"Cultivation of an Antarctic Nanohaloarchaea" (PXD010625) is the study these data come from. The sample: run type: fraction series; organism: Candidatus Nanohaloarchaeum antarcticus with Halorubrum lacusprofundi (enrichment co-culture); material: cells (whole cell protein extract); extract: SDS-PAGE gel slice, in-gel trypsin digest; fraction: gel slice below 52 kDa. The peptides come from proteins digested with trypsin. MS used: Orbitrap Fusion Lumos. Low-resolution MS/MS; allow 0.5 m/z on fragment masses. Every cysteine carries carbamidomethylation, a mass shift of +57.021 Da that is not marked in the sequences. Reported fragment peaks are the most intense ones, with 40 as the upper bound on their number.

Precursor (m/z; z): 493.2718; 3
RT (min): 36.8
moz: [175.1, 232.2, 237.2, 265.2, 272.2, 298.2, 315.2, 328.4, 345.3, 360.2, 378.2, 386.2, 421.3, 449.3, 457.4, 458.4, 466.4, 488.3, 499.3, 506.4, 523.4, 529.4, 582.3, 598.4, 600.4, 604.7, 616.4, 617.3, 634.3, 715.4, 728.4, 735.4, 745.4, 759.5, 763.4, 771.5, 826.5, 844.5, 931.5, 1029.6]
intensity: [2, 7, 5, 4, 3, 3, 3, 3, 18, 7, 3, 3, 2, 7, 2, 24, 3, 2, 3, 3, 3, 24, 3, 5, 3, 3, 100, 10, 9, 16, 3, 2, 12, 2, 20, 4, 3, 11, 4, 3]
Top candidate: YTLAGQEVSALLGR - confident, 99%
Modifications: none
Calculated monoisotopic mass: 1476.7936 Da
Precursor mass error: -0.0 ppm
Explained intensity: 81%
Measured neutral mass: 1476.794 Da
Residues whose order the peaks leave open: Y1-T2, G5-Q6
Ion assignments: y1 (175.1); y2 (232.2); y3 (345.3); y4 (458.4); y5 (529.4); y6 (616.4); y7 (715.4); y8 (844.5); y10 (1029.6); b2 (265.2); b3 (378.2); b4 (449.3); b6 (634.3); b7 (763.4); b3-H2O (360.2); b5-H2O (488.3); b7-H2O (745.4); b9-H2O (931.5); b9-H2O++ (466.4); a2 (237.2); a4 (421.3)